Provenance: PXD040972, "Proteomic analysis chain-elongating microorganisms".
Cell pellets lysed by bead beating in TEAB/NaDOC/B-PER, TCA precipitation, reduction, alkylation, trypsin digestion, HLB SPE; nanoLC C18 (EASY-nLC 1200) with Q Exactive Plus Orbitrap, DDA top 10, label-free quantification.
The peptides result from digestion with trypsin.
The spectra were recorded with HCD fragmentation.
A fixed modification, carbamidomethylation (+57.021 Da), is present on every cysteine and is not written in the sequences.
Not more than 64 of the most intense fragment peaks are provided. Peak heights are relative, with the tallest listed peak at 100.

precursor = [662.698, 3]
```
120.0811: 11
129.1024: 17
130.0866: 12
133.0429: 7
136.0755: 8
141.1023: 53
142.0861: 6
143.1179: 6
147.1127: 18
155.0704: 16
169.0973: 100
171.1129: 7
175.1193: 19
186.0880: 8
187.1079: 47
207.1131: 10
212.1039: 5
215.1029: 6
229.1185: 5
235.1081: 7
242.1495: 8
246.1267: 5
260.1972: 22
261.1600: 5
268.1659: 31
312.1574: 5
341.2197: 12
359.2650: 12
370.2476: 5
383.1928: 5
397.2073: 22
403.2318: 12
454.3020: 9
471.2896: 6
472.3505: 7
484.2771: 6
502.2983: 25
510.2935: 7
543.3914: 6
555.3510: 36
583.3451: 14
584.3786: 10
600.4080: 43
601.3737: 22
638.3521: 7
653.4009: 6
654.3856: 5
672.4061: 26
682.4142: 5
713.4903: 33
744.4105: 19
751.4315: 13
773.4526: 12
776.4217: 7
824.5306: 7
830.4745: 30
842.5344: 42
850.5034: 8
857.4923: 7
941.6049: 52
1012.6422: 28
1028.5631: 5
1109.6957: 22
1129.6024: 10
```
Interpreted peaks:
m/z 175.1193: y1
m/z 403.2318: y3
m/z 502.2983: y4
m/z 601.3737: y5
m/z 672.4061: y6
m/z 773.4526: y7
m/z 830.4745: y8
m/z 1129.6024: y12
m/z 370.2476: b4
m/z 471.2896: b5
m/z 584.3786: b6
m/z 744.4105: b7
m/z 857.4923: b8
m/z 1028.5631: b11
m/z 169.0973: b2-NH3
m/z 141.1023: b3-H2O++
m/z 242.1495: int GLA
m/z 133.0429: imm. C(cam)
Top candidate: KGLATLCIGGGQGTAVVVER
Estimated confidence: secure, 99%
Mods: only the fixed ones
Cleavages seen: 13 of 19
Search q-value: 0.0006
Measured neutral mass: 1985.072 Da
Stretches of unproven order: K1-A4, V18-E19